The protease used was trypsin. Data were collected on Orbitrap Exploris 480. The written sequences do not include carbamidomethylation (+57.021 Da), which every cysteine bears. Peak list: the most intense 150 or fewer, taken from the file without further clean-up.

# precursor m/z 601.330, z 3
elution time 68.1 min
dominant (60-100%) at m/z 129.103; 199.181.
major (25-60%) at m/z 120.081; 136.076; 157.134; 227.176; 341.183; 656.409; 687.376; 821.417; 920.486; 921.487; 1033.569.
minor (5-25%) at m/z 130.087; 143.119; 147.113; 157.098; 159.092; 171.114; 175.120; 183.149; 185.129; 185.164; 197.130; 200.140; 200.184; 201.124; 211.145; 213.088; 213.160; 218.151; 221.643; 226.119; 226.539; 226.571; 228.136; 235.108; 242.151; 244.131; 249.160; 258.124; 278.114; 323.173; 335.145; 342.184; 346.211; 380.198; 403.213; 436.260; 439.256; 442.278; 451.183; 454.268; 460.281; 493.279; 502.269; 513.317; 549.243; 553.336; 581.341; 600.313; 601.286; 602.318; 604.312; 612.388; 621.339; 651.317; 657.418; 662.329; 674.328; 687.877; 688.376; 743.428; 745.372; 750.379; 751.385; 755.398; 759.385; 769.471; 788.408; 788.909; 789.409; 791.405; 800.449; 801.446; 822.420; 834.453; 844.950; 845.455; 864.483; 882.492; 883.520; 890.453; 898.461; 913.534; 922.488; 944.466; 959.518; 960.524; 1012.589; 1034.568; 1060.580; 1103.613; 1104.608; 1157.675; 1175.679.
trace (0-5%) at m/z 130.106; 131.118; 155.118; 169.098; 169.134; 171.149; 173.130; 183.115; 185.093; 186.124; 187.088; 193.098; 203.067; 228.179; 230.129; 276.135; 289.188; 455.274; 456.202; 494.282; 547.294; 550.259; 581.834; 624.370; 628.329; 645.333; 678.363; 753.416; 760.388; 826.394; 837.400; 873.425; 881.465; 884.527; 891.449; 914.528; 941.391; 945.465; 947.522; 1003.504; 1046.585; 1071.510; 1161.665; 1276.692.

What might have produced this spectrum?
  LLSDPDKIVAEQFGAAK (almost certain, 99%)

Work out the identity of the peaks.
F immonium = 120.081; y1-H2O = 129.103; y1-NH3 = 130.087; y1-H2O 13C = 130.106; y1 = 147.113; a2 = 199.181; y2-H2O = 200.140; a2 13C = 200.184; y2-NH3 = 201.124; y2 = 218.151; b2 = 227.176; b2 13C = 228.179; FGA internal = 276.135; y3 = 289.188; PDK internal = 341.183; PDK internal 13C = 342.184; y4 = 346.211; PDKI internal = 454.268; PDKI internal 13C = 455.274; y5 = 493.279; y5 13C = 494.282; PDKIV internal = 553.336; y11(2+) = 581.341; y6-NH3 = 604.312; y6 = 621.339; PDKIVA internal = 624.370; y13(2+) = 687.376; y13(2+) 13C = 687.877; y13(2+) 13C2 = 688.376; y7 = 750.379; y7 13C = 751.385; y15(2+) = 788.408; y15(2+) 13C = 788.909; y15(2+) 13C2 = 789.409; y8 = 821.417; y8 13C = 822.420; y16(2+) = 844.950; y16(2+) 13C = 845.455; b8-H2O = 864.483; b8 = 882.492; y9 = 920.486; y9 13C = 921.487; y9 13C2 = 922.488; y10 = 1033.569; y10 13C = 1034.568; y11 = 1161.665; y12 = 1276.692
Probably co-isolated: AIEEGKYVIGMVAPAVR (3+, m/z 601.67): y1 = 175.120; b2 = 185.129; y4 = 442.278; y5 = 513.317; y6 = 612.388; b6 = 628.329; y7 = 743.428; y8 = 800.449; y9 = 913.534